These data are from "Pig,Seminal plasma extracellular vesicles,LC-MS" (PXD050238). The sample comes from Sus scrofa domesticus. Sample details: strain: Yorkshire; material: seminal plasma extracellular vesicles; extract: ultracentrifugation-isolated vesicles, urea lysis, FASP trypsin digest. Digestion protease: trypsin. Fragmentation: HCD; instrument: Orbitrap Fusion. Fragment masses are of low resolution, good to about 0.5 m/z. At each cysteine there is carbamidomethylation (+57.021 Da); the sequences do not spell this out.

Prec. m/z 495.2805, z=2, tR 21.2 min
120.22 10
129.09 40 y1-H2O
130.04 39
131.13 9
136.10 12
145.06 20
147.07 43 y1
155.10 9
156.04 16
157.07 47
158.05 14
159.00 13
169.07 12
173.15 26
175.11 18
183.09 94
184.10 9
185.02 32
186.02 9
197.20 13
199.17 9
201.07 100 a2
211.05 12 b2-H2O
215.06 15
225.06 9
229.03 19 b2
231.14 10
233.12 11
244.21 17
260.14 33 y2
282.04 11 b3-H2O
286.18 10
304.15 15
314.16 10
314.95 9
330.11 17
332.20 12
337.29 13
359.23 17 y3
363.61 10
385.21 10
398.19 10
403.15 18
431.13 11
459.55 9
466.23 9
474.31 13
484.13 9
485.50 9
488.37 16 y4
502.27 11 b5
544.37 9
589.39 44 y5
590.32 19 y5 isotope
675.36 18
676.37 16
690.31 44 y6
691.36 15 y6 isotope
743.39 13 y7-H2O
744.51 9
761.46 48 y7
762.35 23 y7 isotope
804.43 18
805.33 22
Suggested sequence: EVATTEVLK (prob. 99%)
Modified residues: none
Calculated monoisotopic mass: 988.5441 Da
Share of listed intensity explained: 40%
Observed mass: 988.546 Da